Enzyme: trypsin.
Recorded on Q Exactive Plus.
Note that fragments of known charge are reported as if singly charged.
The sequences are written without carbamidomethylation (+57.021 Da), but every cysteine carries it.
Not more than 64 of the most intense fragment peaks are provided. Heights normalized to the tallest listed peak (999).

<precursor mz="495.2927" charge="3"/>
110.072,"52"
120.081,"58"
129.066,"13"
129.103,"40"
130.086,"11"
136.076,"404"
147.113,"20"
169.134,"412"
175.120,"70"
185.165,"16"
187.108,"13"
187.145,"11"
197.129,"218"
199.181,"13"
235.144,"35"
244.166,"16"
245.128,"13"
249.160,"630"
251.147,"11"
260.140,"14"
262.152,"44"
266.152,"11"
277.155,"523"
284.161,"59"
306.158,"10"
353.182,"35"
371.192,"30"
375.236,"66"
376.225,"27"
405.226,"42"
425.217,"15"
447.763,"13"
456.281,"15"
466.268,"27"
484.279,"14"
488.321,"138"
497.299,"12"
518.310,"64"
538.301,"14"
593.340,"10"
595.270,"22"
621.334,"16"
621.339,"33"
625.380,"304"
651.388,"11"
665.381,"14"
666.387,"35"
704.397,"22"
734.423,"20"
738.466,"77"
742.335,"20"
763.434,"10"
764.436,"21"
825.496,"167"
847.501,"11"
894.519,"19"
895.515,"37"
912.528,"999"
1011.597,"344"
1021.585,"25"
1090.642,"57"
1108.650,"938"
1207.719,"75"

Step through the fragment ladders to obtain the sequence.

Precursor neutral mass is 1482.856 Da (m/z 495.2927, charge state 3+).

Starting from water plus a proton (19.018), the y series reads from the C-terminus:
y1 175.120: +156.102 = R
y2 262.152: +87.032 = S
y3 375.236: +113.084 = L/I
y4 488.321: +113.085 = L/I
y5 625.380: +137.059 = H
y6 738.466: +113.086 = L/I
y7 825.496: +87.030 = S
y8 912.528: +87.032 = S
y9 1011.597: +99.069 = V
y10 1108.650: +97.053 = P
y11 1207.719: +99.069 = V
Spacing between the final y ion and MH+: 276.14 = a gap that could be L/I + Y

Here is the b series, read from the N-terminus and starting from a proton (1.007):
b2 277.155: +276.148 = a gap that could be L/I + Y
b3 376.225: +99.070 = V

What the steps support is [gap 276.148]VPVSSLHLLSR; they leave the rest open. I and L are not distinguished.

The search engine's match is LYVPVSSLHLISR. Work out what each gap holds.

276.148: LY, 276.147 by calculation
Calculated mass 1482.856 Da; observed 1482.856 Da.

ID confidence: near certain
Peak assignments: 110.07 (imm(H)); 136.08 (imm(Y)); 169.13 (internal VP-CO); 175.12 (y1); 187.11 (internal VS); 197.13 (internal VP); 245.13 (y2-NH3); 249.16 (a2); 262.15 (y2); 266.15 (internal PVS-H2O); 277.16 (b2); 284.16 (internal PVS); 371.19 (internal PVSS); 375.24 (y3); 376.23 (b3); 425.22 (internal SSLH); 447.76 (y8-H2O^2+); 484.28 (internal PVSSL); 488.32 (y4); 497.30 (y9-H2O^2+); 621.34 (internal PVSSLH); 625.38 (y5); 738.47 (y6); 825.50 (y7); 894.52 (y8-H2O); 912.53 (y8); 1011.60 (y9); 1090.64 (y10-H2O); 1108.65 (y10); 1207.72 (y11)